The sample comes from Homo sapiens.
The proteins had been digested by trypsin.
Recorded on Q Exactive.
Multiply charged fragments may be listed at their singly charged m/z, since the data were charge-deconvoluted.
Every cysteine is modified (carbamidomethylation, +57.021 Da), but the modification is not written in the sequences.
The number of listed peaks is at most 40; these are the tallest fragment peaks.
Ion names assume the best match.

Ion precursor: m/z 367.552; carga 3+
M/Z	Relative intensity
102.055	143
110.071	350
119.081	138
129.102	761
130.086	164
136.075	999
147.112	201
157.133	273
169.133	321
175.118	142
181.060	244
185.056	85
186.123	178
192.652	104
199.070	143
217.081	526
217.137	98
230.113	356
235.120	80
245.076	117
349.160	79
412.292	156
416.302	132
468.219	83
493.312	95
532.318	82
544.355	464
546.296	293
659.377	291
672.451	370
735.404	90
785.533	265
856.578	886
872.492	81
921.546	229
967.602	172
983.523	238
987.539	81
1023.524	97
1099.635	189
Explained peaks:
147.112: y1 +K
416.302: y3 +LR
544.355: y4 +Q
672.451: y5 +K
785.533: y6 +I
856.578: y7 +A
493.312: y8 2+ +E
245.076: b2 +DE
129.102: y1-H2O
130.086: y1-NH3
967.602: y8-H2O
217.081: a2
102.055: imm. E
First choice: DEAIKQLRK
Confidence: 0.99
Close rivals: none found
PTMs: none | Elemental formula: C47H85N15O15 | Theoretical neutral mass: 1099.6350 Da | Explained intensity: 44% | Cleavages seen: 7 of 8 | Protein match: Myosin-9 (MYH9, P35579) | Neutral mass: 1099.634 Da